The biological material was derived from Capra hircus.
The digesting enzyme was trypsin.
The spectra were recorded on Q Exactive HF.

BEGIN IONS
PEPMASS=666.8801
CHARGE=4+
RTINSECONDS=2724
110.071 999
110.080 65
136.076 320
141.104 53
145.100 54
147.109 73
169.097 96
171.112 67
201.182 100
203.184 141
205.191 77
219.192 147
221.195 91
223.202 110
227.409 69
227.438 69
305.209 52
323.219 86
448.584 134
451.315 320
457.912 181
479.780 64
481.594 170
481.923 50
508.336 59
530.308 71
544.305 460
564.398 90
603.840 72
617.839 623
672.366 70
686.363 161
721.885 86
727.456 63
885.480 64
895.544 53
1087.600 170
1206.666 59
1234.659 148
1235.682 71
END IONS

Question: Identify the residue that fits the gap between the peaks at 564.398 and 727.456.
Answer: The interval measures 163.058 and matches tyrosine (Y), residue mass 163.063.

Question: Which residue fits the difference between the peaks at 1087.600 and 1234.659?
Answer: Subtraction gives 147.059, which matches the residue mass of phenylalanine (F) (147.068).

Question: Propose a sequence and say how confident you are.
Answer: (+304.21)-SRLEPAEFHAVLDPAYIK(+304.21) [0.99]

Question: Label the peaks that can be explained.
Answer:
m/z 451.32: y1
m/z 564.40: y2
m/z 727.46: y3
m/z 895.54: y5
m/z 479.78: b6^2
m/z 1087.60: b7
m/z 544.31: b7^2
m/z 1234.66: b8
m/z 617.84: b8^2
m/z 686.36: b9^2
m/z 457.91: b9^3
m/z 721.89: b10^2
m/z 481.59: b10^3
m/z 885.48: b13^2
m/z 1206.67: a8
m/z 169.10: internal-PA
m/z 171.11: internal-AV
m/z 110.07: imm(H)
m/z 136.08: imm(Y)
m/z 305.21: cleaved tag

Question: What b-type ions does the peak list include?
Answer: b6, b7, b8, b9, b10 and b13.